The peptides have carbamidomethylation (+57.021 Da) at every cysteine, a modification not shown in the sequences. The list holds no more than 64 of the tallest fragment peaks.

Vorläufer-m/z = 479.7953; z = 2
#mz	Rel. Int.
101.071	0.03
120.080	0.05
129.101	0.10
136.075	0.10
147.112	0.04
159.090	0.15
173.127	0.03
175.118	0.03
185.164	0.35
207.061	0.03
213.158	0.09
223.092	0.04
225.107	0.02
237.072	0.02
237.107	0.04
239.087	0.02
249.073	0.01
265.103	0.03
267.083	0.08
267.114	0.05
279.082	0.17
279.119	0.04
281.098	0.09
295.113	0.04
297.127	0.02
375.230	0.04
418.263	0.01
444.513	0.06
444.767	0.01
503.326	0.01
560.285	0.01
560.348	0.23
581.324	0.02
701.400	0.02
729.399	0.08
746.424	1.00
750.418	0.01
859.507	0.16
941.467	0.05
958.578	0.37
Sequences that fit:
* VIWGKVTR, 0.99
Calculated monoisotopic mass: 957.5760 Da | Mass error: +0.1 ppm | Share of listed intensity explained: 67% | Bond coverage: 6 of 7 | Order taken from the database: V6-T7
Peak identities:
imm. W: 159.090
y1+: 175.118
a2+: 185.164
b2+: 213.158
y3+: 375.230
y4+: 503.326
y5+: 560.348
y6-NH3+: 729.399
y6+: 746.424
y7+: 859.507
precursor+: 958.578

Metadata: Organisms in this study: Homo sapiens and Mus musculus. Sample conditions: method: HCD, Orbitrap MS/MS peak list (MaxQuant). Cleaved with trypsin. Charge deconvolution was applied to those fragments whose charge was readable.